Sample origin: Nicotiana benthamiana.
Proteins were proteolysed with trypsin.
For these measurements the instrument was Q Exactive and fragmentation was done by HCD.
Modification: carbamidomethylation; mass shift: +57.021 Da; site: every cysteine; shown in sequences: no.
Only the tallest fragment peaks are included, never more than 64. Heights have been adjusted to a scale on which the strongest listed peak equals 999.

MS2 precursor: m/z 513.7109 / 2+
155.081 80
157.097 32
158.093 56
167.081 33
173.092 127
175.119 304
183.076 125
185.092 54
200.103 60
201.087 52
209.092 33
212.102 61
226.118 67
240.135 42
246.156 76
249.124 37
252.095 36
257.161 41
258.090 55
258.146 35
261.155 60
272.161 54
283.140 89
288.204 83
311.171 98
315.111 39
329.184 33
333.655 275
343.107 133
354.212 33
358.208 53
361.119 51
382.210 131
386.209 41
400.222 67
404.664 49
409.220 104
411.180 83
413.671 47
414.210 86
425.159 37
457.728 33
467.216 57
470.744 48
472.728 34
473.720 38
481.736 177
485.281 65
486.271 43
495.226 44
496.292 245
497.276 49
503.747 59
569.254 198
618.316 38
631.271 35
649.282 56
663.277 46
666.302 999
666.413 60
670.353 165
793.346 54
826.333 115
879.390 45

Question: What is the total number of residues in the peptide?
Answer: A total of 8 residues.

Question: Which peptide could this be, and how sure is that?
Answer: EACPCYAR
Est. probability: 0.99

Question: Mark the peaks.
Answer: y5 666.30, y1 175.12, y5^2 333.66, y4 569.25, b3-18 343.11, a2 173.09, b2-18 183.08, y6 826.33, y3 409.22, y2 246.16, y5-17 649.28, y1-17 158.09, int. CP 258.09, b2 201.09, b3 361.12, y6^2 413.67

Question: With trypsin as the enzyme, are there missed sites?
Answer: No, none.